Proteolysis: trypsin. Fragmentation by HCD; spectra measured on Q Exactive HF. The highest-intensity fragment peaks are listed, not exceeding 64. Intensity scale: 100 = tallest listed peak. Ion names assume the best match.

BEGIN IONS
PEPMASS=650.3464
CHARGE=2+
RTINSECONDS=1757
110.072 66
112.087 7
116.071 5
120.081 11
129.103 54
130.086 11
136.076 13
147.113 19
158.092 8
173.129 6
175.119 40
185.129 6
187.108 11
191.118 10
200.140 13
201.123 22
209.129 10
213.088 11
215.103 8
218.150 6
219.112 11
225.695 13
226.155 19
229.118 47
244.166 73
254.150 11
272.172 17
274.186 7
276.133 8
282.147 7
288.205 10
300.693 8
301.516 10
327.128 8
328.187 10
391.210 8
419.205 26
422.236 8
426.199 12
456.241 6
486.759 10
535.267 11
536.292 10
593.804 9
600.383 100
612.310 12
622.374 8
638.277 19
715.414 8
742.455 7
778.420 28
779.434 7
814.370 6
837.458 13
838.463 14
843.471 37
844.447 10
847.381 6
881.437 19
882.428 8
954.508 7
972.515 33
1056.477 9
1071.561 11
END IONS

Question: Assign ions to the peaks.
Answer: 600.383 [y5], 229.118 [b2], 175.119 [y1], 843.471 [y8], 972.515 [y9], 201.123 [a2], 1071.561 [y10], 328.187 [b3], 536.292 [y10++], 486.759 [y9++], 593.804 [y11++], 158.092 [y1-NH3], 422.236 [y8++], 715.414 [y6], 954.508 [y9-H2O], 274.186 [y2], 112.087 [imm(R-NH3)]

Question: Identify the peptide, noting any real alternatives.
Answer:
1. IDVEGADPTKVR: 90%

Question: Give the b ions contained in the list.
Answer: b2 and b3.

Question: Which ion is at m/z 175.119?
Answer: You are looking at y1 at m/z 175.119, which corresponds to the last residue (R), charge 1+.

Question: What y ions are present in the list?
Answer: y1, y2, y5, y6, y8, y9, y10 and y11.